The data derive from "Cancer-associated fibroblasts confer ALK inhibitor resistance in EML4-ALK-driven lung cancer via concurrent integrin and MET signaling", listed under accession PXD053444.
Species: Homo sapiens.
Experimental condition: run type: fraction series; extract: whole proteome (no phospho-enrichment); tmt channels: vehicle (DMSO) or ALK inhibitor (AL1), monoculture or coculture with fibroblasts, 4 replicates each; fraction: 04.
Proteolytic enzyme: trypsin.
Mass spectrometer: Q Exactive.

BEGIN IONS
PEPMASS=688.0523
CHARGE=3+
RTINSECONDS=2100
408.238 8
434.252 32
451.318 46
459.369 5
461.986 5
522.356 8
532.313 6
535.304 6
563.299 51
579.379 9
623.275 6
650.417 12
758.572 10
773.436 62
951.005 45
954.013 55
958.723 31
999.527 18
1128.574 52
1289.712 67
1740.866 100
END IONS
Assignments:
| m/z | ion |
|---|---|
| 451.318 | y1 +K(tmtpro) |
| 522.356 | y2 +A |
| 650.417 | y3 +Q |
| 532.313 | y6(2+) +EQR |
| 1289.712 | y8 +PE |
| 434.252 | b1 +(tmtpro)-E |
| 563.299 | b2 +E |
| 773.436 | b4 +PL |
| 999.527 | b6 +PE |
| 1128.574 | b7 +E |
| 535.304 | a2 |
Putative peptide: (tmtpro)-EEPLPEEQRQAK(tmtpro)
ID confidence: secure, 99%
Theoretical neutral mass: 2061.1352 Da
Intensity explained: 57%
Cleavages seen: 8 of 11
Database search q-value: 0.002
Protein match: Band 4.1-like protein 2 (EPB41L2, O43491)
Order not shown by the fragments: P3-L4, P5-E6, Q8-R9